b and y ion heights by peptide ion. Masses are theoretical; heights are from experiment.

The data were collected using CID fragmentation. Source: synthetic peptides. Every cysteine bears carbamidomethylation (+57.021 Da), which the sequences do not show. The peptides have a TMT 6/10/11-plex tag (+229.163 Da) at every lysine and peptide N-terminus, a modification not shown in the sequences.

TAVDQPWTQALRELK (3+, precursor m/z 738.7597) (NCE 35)
331.218: 0.05 [b1]
376.276: 0.08 [y1]
402.255: 0.08 [b2]
489.360: 0.09 [y2]
501.323: 0.08 [b3]
543.845: 0.03 [y7^2]
594.369: 0.02 [y8^2]
616.350: 0.67 [b4]
618.402: 0.11 [y3]
687.409: 0.03 [y9^2]
744.409: 0.11 [b5]
774.503: 0.01 [y4]
798.938: 0.06 [b12^2]
799.964: 1.00 [y11^2]
857.478: 0.15 [y12^2]
863.460: 0.04 [b13^2]
907.012: 0.07 [y13^2]
920.002: 0.06 [b14^2]
942.531: 0.19 [y14^2]
958.625: 0.01 [y6]
1027.541: 0.03 [b7]
1128.589: 0.01 [b8]
1187.731: 0.01 [y8]
1440.768: 0.01 [b11]
1470.863: 0.01 [y10]

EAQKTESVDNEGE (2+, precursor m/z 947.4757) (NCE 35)
359.213: 0.04 [b1]
430.250: 0.04 [b2]
558.308: 0.03 [b3]
573.332: 0.14 [b6^2]
616.848: 0.05 [b7^2]
662.263: 0.04 [y6]
666.382: 0.11 [b8^2]
723.896: 1.00 [b9^2]
749.295: 0.03 [y7]
768.373: 0.03 [y12^2]
780.917: 0.26 [b10^2]
845.438: 0.51 [b11^2]
873.949: 0.31 [b12^2]
878.337: 0.06 [y8]
915.566: 0.77 [b4]
1016.614: 0.03 [b5]
1145.657: 0.06 [b6]
1232.689: 0.04 [b7]
1331.757: 0.05 [b8]
1336.643: 0.04 [y10]
1446.784: 0.04 [b9]
1535.739: 0.07 [y12]

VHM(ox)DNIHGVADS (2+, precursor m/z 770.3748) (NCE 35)
329.239: 0.04 [b1]
448.204: 0.03 [y5]
464.212: 0.03 [y9^2]
466.298: 0.03 [b2]
478.247: 0.04 [b6^2]
546.777: 0.31 [b7^2]
575.287: 0.61 [b8^2]
585.263: 0.18 [y6]
624.821: 0.72 [b9^2]
660.340: 0.46 [b10^2]
698.347: 0.03 [y7]
717.854: 1.00 [b11^2]
728.360: 0.13 [b4]
812.390: 0.07 [y8]
842.403: 0.04 [b5]
927.417: 0.07 [y9]
955.487: 0.25 [b6]
1092.546: 0.11 [b7]
1211.511: 0.03 [y11]

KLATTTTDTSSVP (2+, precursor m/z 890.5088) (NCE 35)
588.374: 0.01 [b7^2]
645.887: 0.11 [b8^2]
696.411: 0.07 [b9^2]
739.927: 0.16 [b10^2]
771.549: 0.01 [b3]
783.443: 0.48 [b11^2]
832.977: 1.00 [b12^2]
872.597: 0.02 [b4]

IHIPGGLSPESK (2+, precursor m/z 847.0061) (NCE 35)
343.254: 0.11 [b1]
376.276: 0.08 [y1]
402.750: 0.02 [b6^2]
463.308: 0.06 [y2]
473.774: 0.02 [y7^2]
480.313: 0.39 [b2]
550.811: 0.03 [y9^2]
592.350: 0.03 [y3]
593.397: 0.44 [b3]
675.883: 0.02 [y11^2]
689.403: 0.14 [y4]
690.450: 0.04 [b4]
776.435: 0.06 [y5]
804.493: 0.12 [b6]
889.519: 0.10 [y6]
917.577: 0.02 [b7]
946.541: 0.03 [y7]
1003.562: 0.05 [y8]
1004.609: 0.03 [b8]
1100.615: 1.00 [y9]
1101.662: 0.41 [b9]
1213.699: 0.05 [y10]
1230.704: 0.02 [b10]
1317.736: 0.03 [b11]
1350.758: 0.08 [y11]

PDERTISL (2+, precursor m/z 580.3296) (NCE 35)
219.134: 0.04 [y2]
364.200: 0.11 [b4^2]
414.724: 0.09 [b5^2]
417.222: 0.02 [y7^2]
433.266: 0.01 [y4]
442.250: 1.00 [b2]
471.266: 0.11 [b6^2]
514.782: 0.41 [b7^2]
571.292: 0.50 [b3]
589.367: 0.10 [y5]
718.409: 0.91 [y6]
727.394: 0.01 [b4]
833.436: 0.02 [y7]

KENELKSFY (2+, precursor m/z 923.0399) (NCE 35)
387.223: 0.01 [y4^2]
416.182: 0.01 [y3]
480.282: 0.01 [b4^2]
536.824: 0.02 [b5^2]
587.428: 0.23 [b1]
629.829: 0.03 [y8^2]
715.453: 1.00 [b6^2]
716.471: 0.27 [b2]
758.969: 0.59 [b7^2]
773.440: 0.19 [y4]
830.514: 0.12 [b3]
832.503: 0.85 [b8^2]
886.524: 0.38 [y5]
959.556: 0.34 [b4]
1015.566: 0.08 [y6]
1072.640: 0.16 [b5]
1129.609: 0.28 [y7]
1258.652: 0.26 [y8]

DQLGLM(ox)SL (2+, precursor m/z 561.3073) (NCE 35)
219.134: 0.42 [y2]
345.197: 0.03 [b1]
366.169: 0.35 [y3]
473.256: 0.22 [b2]
479.253: 0.10 [y4]
536.275: 0.19 [y5]
586.340: 0.22 [b3]
643.361: 0.11 [b4]
649.359: 0.11 [y6]
756.445: 0.72 [b5]
777.417: 0.03 [y7]
903.481: 1.00 [b6]
990.513: 0.06 [b7]

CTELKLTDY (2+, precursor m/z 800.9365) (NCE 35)
390.201: 0.04 [b1]
491.249: 0.02 [b2]
545.820: 0.17 [b5^2]
602.362: 0.16 [b6^2]
620.291: 0.09 [b3]
652.886: 0.15 [b7^2]
710.400: 1.00 [b8^2]
733.375: 0.04 [b4]
868.498: 0.04 [y5]
981.582: 0.07 [y6]
1110.624: 0.02 [y7]
1211.672: 0.05 [y8]

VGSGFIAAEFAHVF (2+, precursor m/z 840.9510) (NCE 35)
329.239: 0.01 [b1]
402.214: 0.03 [y3]
410.703: 0.02 [y7^2]
473.292: 0.02 [b3]
530.314: 0.01 [b4]
620.319: 0.04 [y5]
648.325: 0.02 [y12^2]
676.835: 0.07 [y13^2]
677.382: 0.05 [b5]
708.877: 1.00 [b12^2]
749.362: 0.12 [y6]
758.411: 0.89 [b13^2]
790.466: 0.09 [b6]
820.399: 0.04 [y7]
861.503: 0.05 [b7]
891.436: 0.02 [y8]
932.540: 0.05 [b8]
1004.520: 0.01 [y9]
1061.583: 0.14 [b9]
1208.651: 0.08 [b10]
1279.688: 0.37 [b11]
1352.663: 0.02 [y13]

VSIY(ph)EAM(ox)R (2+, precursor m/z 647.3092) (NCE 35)
322.154: 0.06 [y2]
329.239: 0.75 [b1]
393.191: 0.25 [y3]
416.271: 0.14 [b2]
483.194: 0.02 [y7^2]
522.234: 0.02 [y4]
529.355: 0.12 [b3]
765.264: 0.10 [y5]
772.384: 0.07 [b4]
878.348: 0.10 [y6]
901.427: 1.00 [b5]
965.380: 0.66 [y7]
972.464: 0.40 [b6]
1119.500: 0.22 [b7]

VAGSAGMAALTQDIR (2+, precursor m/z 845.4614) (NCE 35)
288.203: 0.67 [y2]
329.239: 0.24 [b1]
400.276: 0.17 [b2]
403.230: 0.02 [y3]
457.297: 0.12 [b3]
531.289: 0.03 [y4]
544.329: 0.19 [b4]
615.366: 0.18 [b5]
632.336: 0.10 [y5]
672.388: 0.23 [b6]
745.420: 0.18 [y6]
803.428: 0.28 [b7]
816.457: 0.13 [y7]
874.465: 0.27 [b8]
887.495: 0.17 [y8]
945.503: 0.37 [b9]
1018.535: 0.08 [y9]
1058.587: 0.29 [b10]
1075.556: 0.32 [y10]
1146.594: 0.17 [y11]
1159.634: 0.10 [b11]
1233.626: 0.11 [y12]
1287.693: 0.04 [b12]
1290.647: 0.30 [y13]
1361.684: 0.59 [y14]
1402.720: 1.00 [b13]
1515.804: 0.07 [b14]

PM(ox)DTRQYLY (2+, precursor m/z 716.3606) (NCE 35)
423.721: 0.02 [b5^2]
479.735: 0.02 [y7^2]
487.750: 0.01 [b6^2]
569.282: 0.07 [b7^2]
589.285: 0.61 [b3]
625.824: 0.22 [b8^2]
742.388: 0.01 [y5]
843.436: 1.00 [y6]
846.434: 0.02 [b5]
958.463: 0.02 [y7]